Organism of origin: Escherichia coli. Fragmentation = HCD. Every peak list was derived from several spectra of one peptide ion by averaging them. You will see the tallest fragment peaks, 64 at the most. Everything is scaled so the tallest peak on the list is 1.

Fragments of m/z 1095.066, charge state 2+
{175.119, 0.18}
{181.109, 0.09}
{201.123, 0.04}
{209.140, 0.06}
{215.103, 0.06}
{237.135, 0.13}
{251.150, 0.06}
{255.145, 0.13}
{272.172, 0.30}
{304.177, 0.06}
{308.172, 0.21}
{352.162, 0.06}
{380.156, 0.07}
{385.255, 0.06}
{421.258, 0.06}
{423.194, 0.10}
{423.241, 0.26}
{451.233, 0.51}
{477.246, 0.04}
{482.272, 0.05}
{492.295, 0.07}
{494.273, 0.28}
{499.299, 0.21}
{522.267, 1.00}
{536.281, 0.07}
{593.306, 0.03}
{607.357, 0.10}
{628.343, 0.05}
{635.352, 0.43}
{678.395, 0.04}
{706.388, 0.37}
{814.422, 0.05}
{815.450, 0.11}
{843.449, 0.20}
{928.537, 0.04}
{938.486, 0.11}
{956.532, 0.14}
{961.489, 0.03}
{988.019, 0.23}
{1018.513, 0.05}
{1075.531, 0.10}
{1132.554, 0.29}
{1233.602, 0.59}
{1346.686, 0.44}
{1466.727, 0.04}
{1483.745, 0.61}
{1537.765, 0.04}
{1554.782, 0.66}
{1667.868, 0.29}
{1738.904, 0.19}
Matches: {"VDVHAIAHLTGGGFWENIPR": 0.99}
Modifications: none | Calculated monoisotopic mass: 2188.1178 Da | Share of listed intensity explained: 95% | Bonds covered: 18 of 19 | From protein: Phosphoribosylformylglycinamidine cyclo-ligase (purM, P08178) | Position in protein: 240-259 | Species: Escherichia coli
Marked peaks: 175.119 is y1, 209.140 is internal-VH-28, 215.103 is b2, 237.135 is internal-VH, 251.150 is internal-HL, 255.145 is y2-17, 272.172 is y2, 308.172 is internal-VHA, 352.162 is internal-DVH, 385.255 is y3, 421.258 is internal-VHAI, 423.194 is internal-DVHA, 423.241 is a4, 451.233 is b4, 482.272 is y4-17, 494.273 is a5, 499.299 is y4, 522.267 is b5, 607.357 is a6, 628.343 is y5, 635.352 is b6, 678.395 is a7, 706.388 is b7, 814.422 is y6, 815.450 is a8, 843.449 is b8, 928.537 is a9, 938.486 is y17^2, 956.532 is b9, 961.489 is y7, 988.019 is y18^2, 1018.513 is y8, 1075.531 is y9, 1132.554 is y10, 1233.602 is y11, 1346.686 is y12, 1466.727 is y13-17, 1483.745 is y13, 1537.765 is y14-17, 1554.782 is y14, 1667.868 is y15, 1738.904 is y16